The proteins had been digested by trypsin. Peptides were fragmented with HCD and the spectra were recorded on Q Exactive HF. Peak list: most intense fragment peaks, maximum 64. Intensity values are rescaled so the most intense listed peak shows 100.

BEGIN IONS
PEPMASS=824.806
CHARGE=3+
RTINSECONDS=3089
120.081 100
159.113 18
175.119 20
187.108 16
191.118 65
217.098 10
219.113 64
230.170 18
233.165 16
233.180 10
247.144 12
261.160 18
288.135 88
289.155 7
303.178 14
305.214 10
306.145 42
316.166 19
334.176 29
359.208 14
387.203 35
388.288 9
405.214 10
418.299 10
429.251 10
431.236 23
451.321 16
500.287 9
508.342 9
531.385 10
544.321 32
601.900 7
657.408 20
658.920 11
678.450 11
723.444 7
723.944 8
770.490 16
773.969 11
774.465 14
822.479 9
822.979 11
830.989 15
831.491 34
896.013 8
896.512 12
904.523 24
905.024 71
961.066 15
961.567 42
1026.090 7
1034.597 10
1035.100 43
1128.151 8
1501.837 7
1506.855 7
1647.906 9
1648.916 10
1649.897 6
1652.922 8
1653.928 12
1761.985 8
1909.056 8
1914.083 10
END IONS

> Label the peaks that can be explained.
- 175.119: y1
- 303.178: y2
- 431.236: y3
- 544.321: y4
- 657.408: y5
- 770.490: y6
- 601.900: y7++
- 658.920: y8++
- 723.444: y9++
- 773.969: y10++
- 830.989: y11++
- 904.523: y12++
- 961.066: y13++
- 1034.597: y14++
- 219.113: b2
- 306.145: b3
- 405.214: b4
- 822.479: y11-NH3++
- 896.013: y12-NH3++
- 1026.090: y14-NH3++
- 288.135: b3-H2O
- 387.203: b4-H2O
- 191.118: a2
- 159.113: internal SV-CO
- 187.108: internal SV
- 233.165: internal FL-CO
- 247.144: internal VF
- 261.160: internal FL
- 316.166: internal FSV-H2O
- 334.176: internal FSV
- 120.081: immonium F
- 305.214: tag ion
- 723.944: y9++ iso1
- 774.465: y10++ iso1
- 822.979: y11-NH3++ iso1
- 896.512: y12-NH3++ iso1

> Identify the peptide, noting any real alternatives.
AFSVFLFNTENK[+304.2071]LLLQQR [very strong]

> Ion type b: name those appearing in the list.
b2, b3 and b4.

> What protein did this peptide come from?
Isopentenyl-diphosphate Delta-isomerase 1 (IDI1, Q13907), residues 53 to 70.

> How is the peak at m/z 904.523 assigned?
The peak at m/z 904.523 is y12++: the last 12 residues (FNTENKLLLQQR), charge 2+.

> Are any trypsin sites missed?
Count: 1. Location: after K12.